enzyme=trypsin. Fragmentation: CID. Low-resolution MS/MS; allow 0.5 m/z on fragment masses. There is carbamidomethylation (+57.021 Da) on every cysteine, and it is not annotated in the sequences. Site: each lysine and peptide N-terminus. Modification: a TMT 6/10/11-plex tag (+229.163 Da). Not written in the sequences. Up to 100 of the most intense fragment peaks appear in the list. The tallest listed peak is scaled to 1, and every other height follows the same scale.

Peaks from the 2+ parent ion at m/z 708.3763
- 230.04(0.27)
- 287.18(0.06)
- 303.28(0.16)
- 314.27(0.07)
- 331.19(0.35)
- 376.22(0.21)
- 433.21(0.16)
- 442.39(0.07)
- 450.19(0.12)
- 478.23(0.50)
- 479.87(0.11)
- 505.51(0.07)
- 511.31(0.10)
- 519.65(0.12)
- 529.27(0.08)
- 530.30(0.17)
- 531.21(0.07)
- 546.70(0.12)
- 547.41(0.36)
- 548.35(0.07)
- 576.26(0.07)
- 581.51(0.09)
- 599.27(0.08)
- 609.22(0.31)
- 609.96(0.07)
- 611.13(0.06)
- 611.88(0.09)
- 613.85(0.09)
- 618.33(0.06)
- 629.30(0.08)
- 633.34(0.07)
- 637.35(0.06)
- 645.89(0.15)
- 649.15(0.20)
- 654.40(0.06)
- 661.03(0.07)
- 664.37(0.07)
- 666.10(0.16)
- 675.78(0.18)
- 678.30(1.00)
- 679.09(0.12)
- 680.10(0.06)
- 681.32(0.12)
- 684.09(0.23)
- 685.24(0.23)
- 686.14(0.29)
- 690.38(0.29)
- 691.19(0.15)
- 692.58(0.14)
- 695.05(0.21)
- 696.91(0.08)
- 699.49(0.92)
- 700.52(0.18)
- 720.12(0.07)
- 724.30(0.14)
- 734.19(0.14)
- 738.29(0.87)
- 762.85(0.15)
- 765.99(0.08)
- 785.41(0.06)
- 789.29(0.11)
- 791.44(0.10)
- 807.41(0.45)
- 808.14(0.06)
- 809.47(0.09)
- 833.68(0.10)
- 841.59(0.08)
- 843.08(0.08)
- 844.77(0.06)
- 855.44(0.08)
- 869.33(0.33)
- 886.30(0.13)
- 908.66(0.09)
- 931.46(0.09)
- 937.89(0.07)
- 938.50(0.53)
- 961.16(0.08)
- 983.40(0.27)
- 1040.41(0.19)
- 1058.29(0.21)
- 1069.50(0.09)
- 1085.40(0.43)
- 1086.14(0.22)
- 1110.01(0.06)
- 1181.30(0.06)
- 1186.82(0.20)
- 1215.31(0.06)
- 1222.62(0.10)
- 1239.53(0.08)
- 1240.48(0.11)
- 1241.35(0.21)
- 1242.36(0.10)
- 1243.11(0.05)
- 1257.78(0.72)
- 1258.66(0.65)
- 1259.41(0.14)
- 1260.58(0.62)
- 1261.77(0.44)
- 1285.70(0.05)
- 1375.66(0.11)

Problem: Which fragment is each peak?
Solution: a1 at 303.28; b1 at 331.19; y1 at 376.22; y2 at 433.21; a2 at 450.19; b2 at 478.23; y3-H2O at 529.27; y3-NH3 at 530.30; y3-NH3+i at 531.21; y3 at 547.41; y3+i at 548.35; b3 at 609.22; y4 at 678.30; precursor-H2O^2 at 699.49; b4 at 738.29; y5 at 807.41; b5 at 869.33; y6 at 938.50; b6 at 983.40; b7 at 1040.41; y7 at 1085.40

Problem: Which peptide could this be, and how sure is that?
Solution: TFMEMNGK (almost certain, 99%)

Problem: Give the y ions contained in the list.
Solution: y1, y2, y3, y4, y5, y6 and y7.

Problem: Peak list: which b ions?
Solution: b1, b2, b3, b4, b5, b6 and b7.